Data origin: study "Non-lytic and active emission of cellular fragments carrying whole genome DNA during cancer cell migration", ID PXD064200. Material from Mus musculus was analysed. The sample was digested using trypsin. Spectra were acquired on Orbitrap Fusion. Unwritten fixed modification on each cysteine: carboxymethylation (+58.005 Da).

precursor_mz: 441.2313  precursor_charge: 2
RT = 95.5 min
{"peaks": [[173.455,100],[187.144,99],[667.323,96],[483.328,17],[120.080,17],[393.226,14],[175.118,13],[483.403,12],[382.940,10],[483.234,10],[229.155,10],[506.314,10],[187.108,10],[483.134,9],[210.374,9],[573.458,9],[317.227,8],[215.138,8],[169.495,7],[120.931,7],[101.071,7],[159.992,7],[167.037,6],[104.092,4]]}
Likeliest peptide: TICLAFR
Chance of being right: 95%
Calculated mass: 880.4477 Da
Mass error: +0.4 ppm
Matched intensity: 51%
Backbone bonds with an ion: 4 of 6
Measured neutral mass: 880.448 Da
Residues the ladder does not order: T1-I2, A5-F6
Fragment ions: 120.080 = imm. F, 175.118 = y1, 187.144 = a2, 215.138 = b2, 393.226 = y3, 506.314 = y4, 667.323 = y5